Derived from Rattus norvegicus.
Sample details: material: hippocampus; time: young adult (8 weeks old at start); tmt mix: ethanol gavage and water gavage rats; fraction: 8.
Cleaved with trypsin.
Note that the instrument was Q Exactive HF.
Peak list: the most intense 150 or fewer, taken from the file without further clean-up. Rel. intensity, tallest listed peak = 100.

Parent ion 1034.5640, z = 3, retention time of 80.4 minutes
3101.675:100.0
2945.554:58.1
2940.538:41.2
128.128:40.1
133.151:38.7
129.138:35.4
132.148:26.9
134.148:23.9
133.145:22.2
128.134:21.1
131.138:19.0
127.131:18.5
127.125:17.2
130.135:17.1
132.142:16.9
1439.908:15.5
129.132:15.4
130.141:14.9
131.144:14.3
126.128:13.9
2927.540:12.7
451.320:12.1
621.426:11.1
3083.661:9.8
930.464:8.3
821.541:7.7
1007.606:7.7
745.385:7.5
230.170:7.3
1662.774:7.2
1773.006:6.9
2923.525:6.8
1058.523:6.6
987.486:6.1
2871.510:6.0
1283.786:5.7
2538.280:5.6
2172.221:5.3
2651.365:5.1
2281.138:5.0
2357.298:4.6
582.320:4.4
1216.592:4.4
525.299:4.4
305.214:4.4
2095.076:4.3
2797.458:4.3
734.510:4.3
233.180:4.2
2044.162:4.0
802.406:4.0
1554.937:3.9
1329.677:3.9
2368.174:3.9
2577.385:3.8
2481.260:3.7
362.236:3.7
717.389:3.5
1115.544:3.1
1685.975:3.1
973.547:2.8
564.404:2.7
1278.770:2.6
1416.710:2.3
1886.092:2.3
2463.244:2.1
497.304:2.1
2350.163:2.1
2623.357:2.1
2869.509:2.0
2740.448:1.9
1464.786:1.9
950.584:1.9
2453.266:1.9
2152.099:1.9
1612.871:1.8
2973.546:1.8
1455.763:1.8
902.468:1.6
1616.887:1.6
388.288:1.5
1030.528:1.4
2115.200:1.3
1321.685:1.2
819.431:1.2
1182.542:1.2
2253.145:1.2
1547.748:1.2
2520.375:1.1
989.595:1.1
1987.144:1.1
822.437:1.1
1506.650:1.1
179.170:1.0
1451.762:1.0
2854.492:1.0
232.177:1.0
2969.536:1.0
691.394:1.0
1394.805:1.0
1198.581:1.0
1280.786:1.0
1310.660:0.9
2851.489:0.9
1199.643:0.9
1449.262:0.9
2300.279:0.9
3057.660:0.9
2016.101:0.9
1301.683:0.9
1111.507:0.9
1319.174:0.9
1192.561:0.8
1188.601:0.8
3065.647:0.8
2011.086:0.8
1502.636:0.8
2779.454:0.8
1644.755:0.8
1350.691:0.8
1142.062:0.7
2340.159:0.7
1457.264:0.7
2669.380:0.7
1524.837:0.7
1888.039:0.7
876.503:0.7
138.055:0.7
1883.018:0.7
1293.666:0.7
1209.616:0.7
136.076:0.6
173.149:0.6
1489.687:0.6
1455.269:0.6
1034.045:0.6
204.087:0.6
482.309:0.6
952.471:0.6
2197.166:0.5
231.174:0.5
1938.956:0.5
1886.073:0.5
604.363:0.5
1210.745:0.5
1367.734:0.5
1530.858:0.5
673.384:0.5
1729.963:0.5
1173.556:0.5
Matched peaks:
- 451.320: y1
- 564.404: y2
- 621.426: y3
- 734.510: y4
- 821.541: y5
- 950.584: y6
- 1007.606: y7
- 1439.908: y8
- 1554.937: y9
- 1685.975: y10
- 1773.006: y11
- 1886.092: y12
- 1987.144: y13
- 2044.162: y14
- 2115.200: y15
- 2172.221: y16
- 2300.279: y17
- 2357.298: y18
- 2520.375: y19
- 2577.385: y20
- 2740.448: y21
- 362.236: b1
- 525.299: b2
- 582.320: b3
- 745.385: b4
- 802.406: b5
- 930.464: b6
- 987.486: b7
- 1058.523: b8
- 1115.544: b9
- 1216.592: b10
- 1329.677: b11
- 1416.710: b12
- 1547.748: b13
- 1662.774: b14
- 2095.076: b15
- 2152.099: b16
- 2281.138: b17
- 2368.174: b18
- 2481.260: b19
- 2538.280: b20
- 2651.365: b21
- 989.595: y7-H2O
- 1198.581: b10-H2O
- 1644.755: b14-H2O
- 2350.163: b18-H2O
- 2463.244: b19-H2O
- 497.304: a2
- 717.389: a4
- 902.468: a6
- 1030.528: a8
- 1188.601: a10
- 1301.683: a11
- 2253.145: a17
- 2453.266: a19
- 2623.357: a21
- 3101.675: parent
- 136.076: immonium Y
- 305.214: tag ion
- 126.128: reporter
- 127.125: reporter
- 127.131: reporter
- 128.128: reporter
- 128.134: reporter
- 129.132: reporter
- 129.138: reporter
- 130.135: reporter
- 130.141: reporter
- 131.138: reporter
- 131.144: reporter
- 132.142: reporter
- 132.148: reporter
- 133.145: reporter
- 133.151: reporter
- 134.148: reporter
Peptide matches:
1. (+304.21)-GYGYGQGAGTLSMDK(+304.21)GESLGIK(+304.21), probability 0.99
Mods: a TMTpro tag on the N-terminus, a TMTpro tag on K15 and a TMTpro tag on K22; Calculated mass: 3100.6685 Da; Intensity explained: 76%; Source protein: Cysteine and glycine-rich protein 1 (Csrp1, P47875); Location: 70-91; Observed mass: 3100.670 Da